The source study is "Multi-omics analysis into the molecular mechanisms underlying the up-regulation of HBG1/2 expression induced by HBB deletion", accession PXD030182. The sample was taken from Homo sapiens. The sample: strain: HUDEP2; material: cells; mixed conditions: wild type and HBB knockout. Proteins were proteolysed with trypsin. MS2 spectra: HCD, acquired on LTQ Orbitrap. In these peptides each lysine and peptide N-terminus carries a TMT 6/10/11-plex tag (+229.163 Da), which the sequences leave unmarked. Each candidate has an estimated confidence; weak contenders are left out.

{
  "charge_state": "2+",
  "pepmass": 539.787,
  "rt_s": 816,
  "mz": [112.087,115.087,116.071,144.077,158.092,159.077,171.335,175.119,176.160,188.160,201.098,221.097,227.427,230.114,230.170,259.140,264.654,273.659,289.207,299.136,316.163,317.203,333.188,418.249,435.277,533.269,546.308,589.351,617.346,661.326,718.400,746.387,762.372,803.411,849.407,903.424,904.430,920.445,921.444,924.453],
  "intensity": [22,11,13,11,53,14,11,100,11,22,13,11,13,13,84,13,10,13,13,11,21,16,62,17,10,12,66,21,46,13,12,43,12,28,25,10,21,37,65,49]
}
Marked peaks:
y1 +R 175.119
y3 +GT 333.188
y5 +AE 533.269
y6 +Q 661.326
y7 +T 762.372
b1 +S 317.203
b2 +T 418.249
b3 +Q 546.308
b4 +A 617.346
b5 +E 746.387
b6 +G 803.411
y1-NH3 158.092
y2-NH3 259.140
y3-NH3 316.163
a1 289.207
a4 589.351
internal-GT 159.077
internal-TQ 230.114
immonium R-NH3 112.087
whole tag 230.170
Peptide: STQAEGTR (confidence 0.99)
Elemental formula: C40[13C]4H76N13[15N]O17 | Monoisotopic mass: 1077.5617 Da | Matched intensity: 64% | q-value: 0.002 | Neutral mass: 1077.559 Da | Termini: one end was not made by the enzyme | Residues the ladder does not order: none